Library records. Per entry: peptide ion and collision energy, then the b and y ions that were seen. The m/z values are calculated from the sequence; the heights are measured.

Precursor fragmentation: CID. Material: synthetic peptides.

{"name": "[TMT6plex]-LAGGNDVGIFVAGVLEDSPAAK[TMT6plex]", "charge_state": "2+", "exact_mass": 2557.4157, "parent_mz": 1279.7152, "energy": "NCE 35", "masses": [1944.028, 1917.053, 1856.996, 1802.026, 1741.969, 1702.958, 1645.936, 1612.926, 1532.852, 1499.842, 1400.774, 1385.784, 1343.752, 1286.715, 1215.678, 1173.646, 1158.657, 1108.592, 1073.073, 1059.588, 1044.562, 1026.578, 1016.052, 946.504, 913.494, 901.517, 856.473, 851.982, 817.462, 766.930, 757.404, 702.435, 642.377, 615.403, 528.334, 518.350, 471.313, 447.313, 414.291, 376.276], "heights": [12, 7, 88, 45, 21, 42, 8, 22, 45, 39, 13, 19, 32, 12, 51, 52, 14, 4, 5, 40, 2, 47, 4, 24, 28, 1, 33, 3, 18, 2, 84, 100, 6, 29, 4, 3, 3, 6, 4, 9], "assignment": ["b(18)", "y(17)", "b(17)", "y(16)", "b(16)", "y(15)", "y(14)", "b(15)", "y(13)", "b(14)", "b(13)", "y(12)", "b(12)", "y(11)", "y(10)", "b(10)", "y(9)", "y(21)²⁺", "y(20)²⁺", "y(8)", "y(19)²⁺", "b(9)", "y(18)²⁺", "y(7)", "b(8)", "y(16)²⁺", "b(7)", "y(15)²⁺", "y(6)", "y(13)²⁺", "b(6)", "y(5)", "b(5)", "y(4)", "b(4)", "y(3)", "b(3)", "y(2)", "b(2)", "y(1)"]}

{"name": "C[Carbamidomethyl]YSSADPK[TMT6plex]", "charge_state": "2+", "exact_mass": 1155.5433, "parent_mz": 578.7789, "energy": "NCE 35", "masses": [833.457, 746.425, 684.229, 659.393, 588.355, 569.202, 498.764, 498.165, 473.328, 417.232, 411.133, 376.276, 324.101], "heights": [25, 13, 41, 11, 22, 24, 2, 3, 100, 1, 11, 5, 11], "assignment": ["y(6)", "y(5)", "b(6)", "y(4)", "y(3)", "b(5)", "y(7)²⁺", "b(4)", "y(2)", "y(6)²⁺", "b(3)", "y(1)", "b(2)"]}

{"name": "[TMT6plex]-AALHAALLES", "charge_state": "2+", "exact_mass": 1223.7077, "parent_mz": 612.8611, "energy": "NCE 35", "masses": [990.630, 877.546, 764.462, 693.424, 622.387, 560.340, 495.819, 485.328, 461.261, 439.276, 382.734, 348.177, 347.216], "heights": [2, 6, 6, 4, 4, 100, 39, 2, 1, 58, 50, 2, 10], "assignment": ["b(8)", "b(7)", "b(6)", "b(5)", "b(4)", "b(9)²⁺", "b(8)²⁺", "b(3)", "y(4)", "b(7)²⁺", "b(6)²⁺", "y(3)", "b(5)²⁺"]}

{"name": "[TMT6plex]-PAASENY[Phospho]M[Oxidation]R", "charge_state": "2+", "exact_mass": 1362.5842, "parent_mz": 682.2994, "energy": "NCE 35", "masses": [1189.480, 1042.444, 1037.376, 966.339, 895.302, 808.270, 799.415, 685.372, 565.184, 556.329, 519.192, 483.673, 469.297, 448.154, 404.638, 398.260, 340.117, 327.223, 322.154], "heights": [46, 32, 16, 45, 63, 9, 41, 18, 19, 59, 2, 5, 100, 4, 3, 77, 2, 12, 3], "assignment": ["b(8)", "b(7)", "y(8)", "y(7)", "y(6)", "y(5)", "b(6)", "b(5)", "y(3)", "b(4)", "y(8)²⁺", "y(7)²⁺", "b(3)", "y(6)²⁺", "y(5)²⁺", "b(2)", "y(4)²⁺", "b(1)", "y(2)"]}

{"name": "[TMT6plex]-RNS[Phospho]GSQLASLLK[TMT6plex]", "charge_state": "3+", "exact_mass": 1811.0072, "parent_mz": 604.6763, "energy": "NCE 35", "masses": [1145.709, 1052.509, 1001.656, 939.425, 873.597, 811.366, 760.513, 724.334, 718.877, 713.879, 689.476, 667.313, 662.335, 656.857, 573.358, 562.277, 544.847, 526.758, 501.331, 500.314, 489.360, 470.216, 406.187, 386.271, 376.276, 362.671, 345.242, 334.160, 301.726, 250.661, 193.639], "heights": [4, 9, 4, 1, 16, 3, 46, 3, 31, 2, 72, 3, 13, 2, 16, 100, 7, 49, 5, 4, 88, 31, 6, 3, 77, 1, 4, 5, 2, 1, 1], "assignment": ["y(9)", "b(7)", "y(7)", "b(6)", "y(6)", "b(5)", "y(5)", "b(4)", "b(11)²⁺", "y(11)²⁺", "y(4)", "b(3)", "b(10)²⁺", "y(10)²⁺", "y(9)²⁺", "b(8)²⁺", "y(8)²⁺", "b(7)²⁺", "y(7)²⁺", "b(2)", "y(2)", "b(6)²⁺", "b(5)²⁺", "b(1)", "y(1)", "b(4)²⁺", "y(4)²⁺", "b(3)²⁺", "y(3)²⁺", "b(2)²⁺", "b(1)²⁺"]}

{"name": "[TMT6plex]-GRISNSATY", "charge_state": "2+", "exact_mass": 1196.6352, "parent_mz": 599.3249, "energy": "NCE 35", "masses": [1016.569, 915.521, 911.458, 844.484, 757.452, 643.409, 556.377, 555.241, 508.788, 458.264, 456.233, 443.293, 441.198, 422.746, 379.230, 322.208, 287.192, 283.129, 182.081], "heights": [6, 22, 1, 5, 4, 2, 3, 1, 100, 44, 2, 10, 9, 26, 11, 3, 2, 16, 5], "assignment": ["b(8)", "b(7)", "y(8)", "b(6)", "b(5)", "b(4)", "b(3)", "y(5)", "b(8)²⁺", "b(7)²⁺", "y(8)²⁺", "b(2)", "y(4)", "b(6)²⁺", "b(5)²⁺", "b(4)²⁺", "b(1)", "y(2)", "y(1)"]}

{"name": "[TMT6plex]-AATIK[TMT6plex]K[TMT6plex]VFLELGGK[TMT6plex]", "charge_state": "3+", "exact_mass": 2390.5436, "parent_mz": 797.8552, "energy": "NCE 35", "masses": [1660.113, 1448.924, 1399.960, 1300.892, 1091.666, 1046.179, 1010.661, 1008.645, 992.598, 980.134, 960.137, 951.623, 943.634, 903.595, 895.081, 845.529, 830.560, 774.018, 732.445, 724.966, 700.484, 650.950, 603.403, 586.376, 490.319, 473.292, 472.321, 433.297, 376.276, 372.244, 301.207], "heights": [1, 2, 2, 3, 11, 13, 17, 8, 33, 20, 12, 47, 6, 19, 100, 25, 41, 64, 26, 8, 71, 49, 37, 5, 29, 7, 4, 9, 15, 4, 6], "assignment": ["b(9)", "y(9)", "b(7)", "b(6)", "y(8)", "y(13)²⁺", "y(12)²⁺", "b(13)²⁺", "y(7)", "b(12)²⁺", "y(11)²⁺", "b(11)²⁺", "b(5)", "y(10)²⁺", "b(10)²⁺", "y(6)", "b(9)²⁺", "b(8)²⁺", "y(5)", "y(9)²⁺", "b(7)²⁺", "b(6)²⁺", "y(4)", "b(4)", "y(3)", "b(3)", "b(5)²⁺", "y(2)", "y(1)", "b(2)", "b(1)"]}

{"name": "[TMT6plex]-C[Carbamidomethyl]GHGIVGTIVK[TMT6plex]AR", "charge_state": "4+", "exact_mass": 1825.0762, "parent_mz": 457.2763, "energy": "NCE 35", "masses": [916.614, 754.387, 702.482, 641.303, 621.908, 612.342, 603.414, 593.398, 584.281, 562.808, 551.329, 536.856, 527.650, 506.266, 487.321, 447.222, 427.231, 414.941, 408.287, 395.934, 390.201, 377.697, 358.240, 351.745, 325.217, 321.155, 292.644, 175.119], "heights": [1, 3, 1, 11, 93, 3, 3, 32, 11, 4, 7, 100, 20, 5, 64, 17, 18, 2, 7, 1, 6, 47, 3, 4, 2, 66, 43, 6], "assignment": ["y(6)", "b(5)", "y(4)", "b(4)", "y(10)²⁺", "b(10)²⁺", "y(3)", "y(9)²⁺", "b(3)", "b(9)²⁺", "b(12)³⁺", "y(8)²⁺", "b(11)³⁺", "b(8)²⁺", "y(7)²⁺", "b(2)", "b(6)²⁺", "y(10)³⁺", "y(5)²⁺", "y(9)³⁺", "b(1)", "b(5)²⁺", "y(8)³⁺", "y(4)²⁺", "y(7)³⁺", "b(4)²⁺", "b(3)²⁺", "y(1)"]}

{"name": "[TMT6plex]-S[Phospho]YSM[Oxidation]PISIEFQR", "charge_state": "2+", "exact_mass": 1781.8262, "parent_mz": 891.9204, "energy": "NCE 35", "masses": [1608.722, 1480.663, 1386.672, 1333.595, 1223.609, 1204.552, 1136.577, 1091.468, 1004.436, 989.541, 794.299, 779.405, 693.840, 692.373, 647.264, 579.289, 568.792, 560.232, 450.246, 397.169, 303.178], "heights": [5, 3, 12, 10, 9, 2, 16, 2, 18, 100, 43, 42, 5, 14, 5, 25, 4, 2, 26, 12, 2], "assignment": ["b(11)", "b(10)", "y(11)", "b(9)", "y(10)", "b(8)", "y(9)", "b(7)", "b(6)", "y(8)", "b(4)", "y(6)", "y(11)²⁺", "y(5)", "b(3)", "y(4)", "y(9)²⁺", "b(2)", "y(3)", "b(1)", "y(2)"]}